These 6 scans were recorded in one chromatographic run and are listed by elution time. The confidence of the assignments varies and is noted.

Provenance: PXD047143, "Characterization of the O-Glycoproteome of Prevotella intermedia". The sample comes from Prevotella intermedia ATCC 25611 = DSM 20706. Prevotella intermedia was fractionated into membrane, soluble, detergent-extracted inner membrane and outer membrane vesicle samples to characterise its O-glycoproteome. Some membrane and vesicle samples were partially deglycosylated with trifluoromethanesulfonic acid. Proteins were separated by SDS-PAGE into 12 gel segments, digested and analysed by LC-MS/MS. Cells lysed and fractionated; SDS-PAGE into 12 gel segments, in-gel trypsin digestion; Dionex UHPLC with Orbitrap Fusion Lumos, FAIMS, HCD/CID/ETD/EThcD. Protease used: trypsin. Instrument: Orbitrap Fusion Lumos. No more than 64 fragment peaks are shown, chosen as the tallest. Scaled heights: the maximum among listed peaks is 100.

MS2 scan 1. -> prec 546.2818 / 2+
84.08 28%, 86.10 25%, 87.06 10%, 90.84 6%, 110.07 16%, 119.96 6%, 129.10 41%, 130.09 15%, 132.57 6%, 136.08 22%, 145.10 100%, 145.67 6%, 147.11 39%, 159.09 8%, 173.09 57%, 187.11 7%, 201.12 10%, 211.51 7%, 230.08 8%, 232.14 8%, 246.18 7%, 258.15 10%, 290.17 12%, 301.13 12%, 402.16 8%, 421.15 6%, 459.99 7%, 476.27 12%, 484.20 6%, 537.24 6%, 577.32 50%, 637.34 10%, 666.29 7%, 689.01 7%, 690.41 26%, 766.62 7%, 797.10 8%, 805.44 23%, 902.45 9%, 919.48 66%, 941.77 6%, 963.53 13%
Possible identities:
1. TANDITSVE[Methyl]K, good, 85%
Interpreted peaks:
y1	147.11
y2	290.17
y4	476.27
y5	577.32
y6	690.41
y7	805.44
y8	919.48
b2	173.09
b4	402.16
y1-H2O	129.10
y1-NH3	130.09
y8-NH3	902.45
a2	145.10
internal SV	187.11
internal ND	230.08
K-NH3 immonium	84.08
L/I immonium	86.10
N immonium	87.06

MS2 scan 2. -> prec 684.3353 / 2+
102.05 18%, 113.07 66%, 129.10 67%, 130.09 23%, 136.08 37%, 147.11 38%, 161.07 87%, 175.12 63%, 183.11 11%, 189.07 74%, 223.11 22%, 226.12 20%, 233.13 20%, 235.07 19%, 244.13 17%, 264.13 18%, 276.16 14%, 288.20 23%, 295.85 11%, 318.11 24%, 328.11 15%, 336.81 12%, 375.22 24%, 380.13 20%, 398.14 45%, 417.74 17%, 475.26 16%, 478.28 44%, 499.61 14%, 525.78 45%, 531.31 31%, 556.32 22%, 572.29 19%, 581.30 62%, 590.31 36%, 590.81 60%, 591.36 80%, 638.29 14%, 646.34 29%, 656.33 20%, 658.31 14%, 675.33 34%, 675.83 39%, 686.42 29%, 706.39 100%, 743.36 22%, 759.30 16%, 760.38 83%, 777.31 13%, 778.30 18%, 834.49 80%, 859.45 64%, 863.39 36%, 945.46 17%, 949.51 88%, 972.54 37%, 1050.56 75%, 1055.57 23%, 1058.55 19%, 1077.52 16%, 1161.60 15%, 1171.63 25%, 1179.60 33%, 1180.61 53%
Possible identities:
1. GMETDKDIW[Trp->Kynurenin]IR, good, 90%
Interpreted peaks:
y1	175.12
y2	288.20
y3	478.28
y4	591.36
y5	706.39
y6	834.49
y6++	417.74
y7	949.51
y7++	475.26
y8	1050.56
y8++	525.78
y9	1179.60
y9++	590.31
b2	189.07
b3	318.11
b7	777.31
y9-H2O	1161.60
y9-H2O++	581.30
b7-H2O	759.30
a2	161.07
parent-H2O++	675.33
parent-NH3++	675.83
internal DK	244.13
E immonium	102.05

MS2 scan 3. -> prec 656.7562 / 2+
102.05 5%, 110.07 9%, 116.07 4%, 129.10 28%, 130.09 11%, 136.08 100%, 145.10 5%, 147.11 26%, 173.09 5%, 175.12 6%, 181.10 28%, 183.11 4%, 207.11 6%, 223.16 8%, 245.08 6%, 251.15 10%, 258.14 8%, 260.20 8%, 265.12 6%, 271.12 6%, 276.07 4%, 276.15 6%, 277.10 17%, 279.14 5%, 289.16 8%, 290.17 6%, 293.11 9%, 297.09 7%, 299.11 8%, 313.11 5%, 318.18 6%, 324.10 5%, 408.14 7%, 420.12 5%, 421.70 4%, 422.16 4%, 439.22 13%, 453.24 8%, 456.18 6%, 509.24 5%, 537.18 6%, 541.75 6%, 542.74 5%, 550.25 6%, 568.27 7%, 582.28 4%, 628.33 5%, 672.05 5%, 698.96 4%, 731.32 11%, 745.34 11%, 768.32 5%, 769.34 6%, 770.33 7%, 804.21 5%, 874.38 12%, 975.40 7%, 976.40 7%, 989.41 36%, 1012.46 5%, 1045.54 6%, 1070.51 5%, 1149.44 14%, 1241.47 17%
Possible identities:
1. YC[Carbamidomethyl]DE[Methyl]YEYEK, tentative, 45%
2. YC[Carbamidomethyl]DEYE[Methyl]YEK, tentative, 40%
Interpreted peaks, taking the likeliest candidate:
y1	147.11
y2	276.15
y3	439.22
y4	568.27
y5	731.32
y6	874.38
y7	989.41
y8	1149.44
b2	324.10
y1-H2O	129.10
y1-NH3	130.09
y2-H2O	258.14
y4-H2O	550.25
internal YE-CO	265.12
internal C[Carbamidomethyl]D	276.07
internal YE	293.11
internal DE[Methyl]Y	422.16
internal YEY	456.18
E immonium	102.05
Y immonium	136.08

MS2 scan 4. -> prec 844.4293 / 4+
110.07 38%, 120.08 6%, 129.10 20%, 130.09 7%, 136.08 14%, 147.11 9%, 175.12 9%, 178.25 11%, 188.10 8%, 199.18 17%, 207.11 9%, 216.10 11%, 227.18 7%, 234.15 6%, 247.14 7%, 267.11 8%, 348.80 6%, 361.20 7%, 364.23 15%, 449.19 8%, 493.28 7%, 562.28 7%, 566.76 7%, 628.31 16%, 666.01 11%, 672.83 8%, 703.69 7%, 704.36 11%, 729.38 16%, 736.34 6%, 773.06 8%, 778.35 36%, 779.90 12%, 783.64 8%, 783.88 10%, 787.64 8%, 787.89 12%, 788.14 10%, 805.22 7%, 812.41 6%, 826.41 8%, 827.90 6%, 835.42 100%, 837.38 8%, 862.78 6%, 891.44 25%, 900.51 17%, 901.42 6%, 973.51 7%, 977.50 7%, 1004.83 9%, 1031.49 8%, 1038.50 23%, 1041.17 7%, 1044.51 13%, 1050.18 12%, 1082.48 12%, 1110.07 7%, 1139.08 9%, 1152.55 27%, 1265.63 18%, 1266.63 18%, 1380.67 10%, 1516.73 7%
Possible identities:
1. IIHEVNQQHGTTVLISSHN[Deamidated]LNFISEIC[Carbamidomethyl]NR, good, 85%
Interpreted peaks:
y1	175.12
y3	449.19
y4	562.28
y6	778.35
y7	891.44
y8	1038.50
y9	1152.55
y10	1265.63
y11	1380.67
y19++	1110.07
y27+++	1050.18
y27++++	787.89
b2	227.18
b3	364.23
b4	493.28
b4++	247.14
b13++	729.38
y14-H2O++	837.38
a2	199.18
H immonium	110.07
F immonium	120.08
y27++++ iso1	788.14
y10 iso1	1266.63

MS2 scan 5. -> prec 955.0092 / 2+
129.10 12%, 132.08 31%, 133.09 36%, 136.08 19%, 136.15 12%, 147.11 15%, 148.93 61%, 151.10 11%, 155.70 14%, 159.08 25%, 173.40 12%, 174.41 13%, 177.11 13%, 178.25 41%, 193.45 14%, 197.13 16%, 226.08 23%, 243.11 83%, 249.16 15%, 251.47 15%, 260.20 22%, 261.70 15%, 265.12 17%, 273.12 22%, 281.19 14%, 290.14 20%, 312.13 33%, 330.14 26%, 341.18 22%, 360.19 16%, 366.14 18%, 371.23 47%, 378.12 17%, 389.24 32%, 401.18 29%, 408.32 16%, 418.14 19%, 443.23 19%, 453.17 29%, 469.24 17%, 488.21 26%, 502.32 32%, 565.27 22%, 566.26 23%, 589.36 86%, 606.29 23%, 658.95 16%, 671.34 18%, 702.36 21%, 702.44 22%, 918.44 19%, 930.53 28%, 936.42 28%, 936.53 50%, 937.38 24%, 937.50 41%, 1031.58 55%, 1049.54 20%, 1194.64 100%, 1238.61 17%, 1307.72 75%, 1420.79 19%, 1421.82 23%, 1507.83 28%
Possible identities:
1. SANQSLLYTNNLSIEIK selected as M+1, firm, 99%
Interpreted peaks:
y1	147.11
y2	260.20
y3	389.24
y4	502.32
y5	589.36
y6	702.44
y8	930.53
y9	1031.58
y10	1194.64
y11	1307.72
y13	1507.83
b2	159.08
b3	273.12
b4	401.18
b5	488.21
y1-H2O	129.10
y3-H2O	371.23
internal NQS-H2O	312.13
internal NQS	330.14
internal NQSL	443.23
Y immonium	136.08

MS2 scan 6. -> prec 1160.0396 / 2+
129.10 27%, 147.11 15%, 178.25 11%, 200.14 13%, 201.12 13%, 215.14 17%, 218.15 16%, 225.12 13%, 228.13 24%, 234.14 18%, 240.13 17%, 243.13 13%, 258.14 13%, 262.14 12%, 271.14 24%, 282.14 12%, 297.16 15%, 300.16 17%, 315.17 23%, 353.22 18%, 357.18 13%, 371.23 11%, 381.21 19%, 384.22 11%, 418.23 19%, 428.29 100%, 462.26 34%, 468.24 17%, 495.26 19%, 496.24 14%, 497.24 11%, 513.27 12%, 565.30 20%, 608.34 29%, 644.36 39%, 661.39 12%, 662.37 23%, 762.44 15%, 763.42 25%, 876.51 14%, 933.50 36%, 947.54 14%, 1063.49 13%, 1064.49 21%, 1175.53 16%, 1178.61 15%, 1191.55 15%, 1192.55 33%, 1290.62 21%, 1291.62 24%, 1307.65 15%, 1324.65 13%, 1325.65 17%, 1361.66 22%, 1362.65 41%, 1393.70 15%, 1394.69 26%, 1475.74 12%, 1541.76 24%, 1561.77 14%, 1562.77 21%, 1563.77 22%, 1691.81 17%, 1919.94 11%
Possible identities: unassigned